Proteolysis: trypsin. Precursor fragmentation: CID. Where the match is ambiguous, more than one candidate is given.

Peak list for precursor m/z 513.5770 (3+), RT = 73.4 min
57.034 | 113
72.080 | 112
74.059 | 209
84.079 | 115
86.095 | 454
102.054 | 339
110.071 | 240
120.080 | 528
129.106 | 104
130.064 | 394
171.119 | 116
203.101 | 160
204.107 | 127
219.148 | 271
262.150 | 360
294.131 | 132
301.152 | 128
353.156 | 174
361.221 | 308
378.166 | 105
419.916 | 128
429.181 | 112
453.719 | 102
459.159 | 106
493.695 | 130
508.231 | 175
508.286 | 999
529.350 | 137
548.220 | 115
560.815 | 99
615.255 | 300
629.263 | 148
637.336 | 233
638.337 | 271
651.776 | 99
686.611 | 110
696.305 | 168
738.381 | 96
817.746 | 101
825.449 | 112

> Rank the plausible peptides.
SQHFDWTEFVSR - 99%

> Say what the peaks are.
- y4, 508.286
- immonium F, 120.080
- y2, 262.150
- immonium E, 102.054
- y3, 361.221
- b5, 615.255
- immonium H, 110.071
- y5, 637.336
- b3, 353.156
- immonium V, 72.080
- internal TEF, 378.166
- y7-H2O^2, 453.719
- y6, 738.381

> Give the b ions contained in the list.
b3 and b5.

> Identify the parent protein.
DUF2267 domain-containing protein (HFX_1777, I3R5H2), residues 65 to 76.